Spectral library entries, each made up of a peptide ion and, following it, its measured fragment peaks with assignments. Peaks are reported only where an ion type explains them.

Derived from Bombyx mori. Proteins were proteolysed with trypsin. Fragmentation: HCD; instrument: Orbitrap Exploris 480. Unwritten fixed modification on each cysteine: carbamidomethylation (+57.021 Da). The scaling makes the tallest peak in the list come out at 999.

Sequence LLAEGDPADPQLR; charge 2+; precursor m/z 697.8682
157.109 45 y1-H2O
157.134 39 internal LA-CO
158.093 318 y1-NH3
169.098 37 internal PA
173.092 123 internal AE-CO
175.119 971 y1
185.091 32 internal DP-CO
185.129 47 internal LA
198.124 20 internal PQ-CO
199.181 593 a2
201.087 228 internal AE
213.088 62 internal DP
226.121 37 internal PQ
227.176 484 b2
258.110 58 internal AEG
284.088 29 internal EGD-H2O
284.125 57 internal DPA
298.213 153 b3
302.098 40 internal EGD
314.172 38 internal LAE
373.136 149 internal AEGD
398.721 140 y7++
427.260 35 b4
496.288 42 y4-NH3
513.316 977 y4
599.311 33 b6
628.344 55 y5
779.407 27 y7-NH3
796.433 999 y7
911.457 84 y8
968.484 294 y9
1079.505 22 y10-H2O
1097.525 169 y10
1168.562 307 y11
Confidence in the match: very strong

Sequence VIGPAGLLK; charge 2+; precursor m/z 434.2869
129.102 227 y1-H2O
130.086 127 y1-NH3
147.113 255 y1
185.165 999 a2
213.160 184 b2
226.119 66 internal GPA
242.187 43 a3
260.197 245 y2
270.182 31 b3
283.141 52 internal GPAG
299.701 85 y6++
339.203 55 internal IGPA
373.283 30 y3
430.304 98 y4
501.341 60 y5
598.395 122 y6
655.416 928 y7
768.500 136 y8
Confidence in the match: very strong

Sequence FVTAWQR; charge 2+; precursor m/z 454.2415
101.071 59 Q immonium
112.087 26 R-NH3 immonium
120.081 999 F immonium
158.093 31 y1-NH3
159.092 56 W immonium
175.119 296 y1
219.150 441 a2
247.145 79 b2
286.151 44 y2-NH3
303.179 28 y2
472.232 33 y3-NH3
489.260 96 y3
560.297 93 y4
643.333 18 y5-H2O
644.322 29 y5-NH3
661.343 588 y5
742.397 24 y6-H2O
760.413 73 y6
Confidence in the match: very strong